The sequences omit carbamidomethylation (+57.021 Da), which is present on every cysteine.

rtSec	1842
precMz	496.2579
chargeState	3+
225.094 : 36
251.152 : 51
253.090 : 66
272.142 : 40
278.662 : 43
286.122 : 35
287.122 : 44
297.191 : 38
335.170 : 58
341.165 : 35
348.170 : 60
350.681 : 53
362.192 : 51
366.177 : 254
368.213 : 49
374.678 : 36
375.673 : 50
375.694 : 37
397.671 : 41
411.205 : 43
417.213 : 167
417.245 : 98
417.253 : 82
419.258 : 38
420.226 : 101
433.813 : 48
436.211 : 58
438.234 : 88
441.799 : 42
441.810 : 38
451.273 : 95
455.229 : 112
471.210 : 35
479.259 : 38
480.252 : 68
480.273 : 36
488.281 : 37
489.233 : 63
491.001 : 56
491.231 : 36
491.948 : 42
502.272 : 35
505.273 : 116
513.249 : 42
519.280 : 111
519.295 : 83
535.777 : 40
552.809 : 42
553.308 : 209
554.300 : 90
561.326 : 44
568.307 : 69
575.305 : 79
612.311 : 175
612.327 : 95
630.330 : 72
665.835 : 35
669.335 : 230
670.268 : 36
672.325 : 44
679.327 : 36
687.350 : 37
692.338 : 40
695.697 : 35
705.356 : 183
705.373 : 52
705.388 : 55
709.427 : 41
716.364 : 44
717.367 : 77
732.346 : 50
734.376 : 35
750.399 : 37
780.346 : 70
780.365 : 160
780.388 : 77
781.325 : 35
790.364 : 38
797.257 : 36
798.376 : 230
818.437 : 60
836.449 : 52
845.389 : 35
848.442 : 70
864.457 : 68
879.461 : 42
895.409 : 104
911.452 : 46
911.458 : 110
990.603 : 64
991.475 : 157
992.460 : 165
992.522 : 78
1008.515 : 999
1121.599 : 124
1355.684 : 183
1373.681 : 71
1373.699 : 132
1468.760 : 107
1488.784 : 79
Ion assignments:
* 335.170 = y5++
* 348.170 = b3-H2O
* 366.177 = b3
* 417.245 = y3
* 420.226 = y10+++
* 479.259 = b4
* 535.777 = b9++
* 554.300 = y4
* 669.335 = y5
* 687.350 = y11++
* 705.356 = internal PIEDHI
* 780.365 = y6-H2O
* 798.376 = y6
* 818.437 = b7
* 911.458 = y7
* 991.475 = y8-NH3
* 1008.515 = y8
* 1121.599 = y9
* 1355.684 = y11-H2O
* 1373.681 = y11
Suggested sequence: IDHLPIEDHIER
Probability: 99%
Share of listed intensity explained: 40%
Protein: Trehalase (D1632_16385, A0A3M7L5B2)
Position in protein: 76-87
Taxon: Chryseobacterium nematophagum
Order taken from the database: I10-R12

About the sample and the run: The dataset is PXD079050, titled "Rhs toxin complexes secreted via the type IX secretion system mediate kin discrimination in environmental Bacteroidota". The sample under study is from Chryseobacterium nematophagum. Experimental condition: material: culture supernatant (secreted proteins); time: overnight culture; extract: TCA precipitation. Proteins were cut into peptides with trypsin. Instrument = timsTOF HT.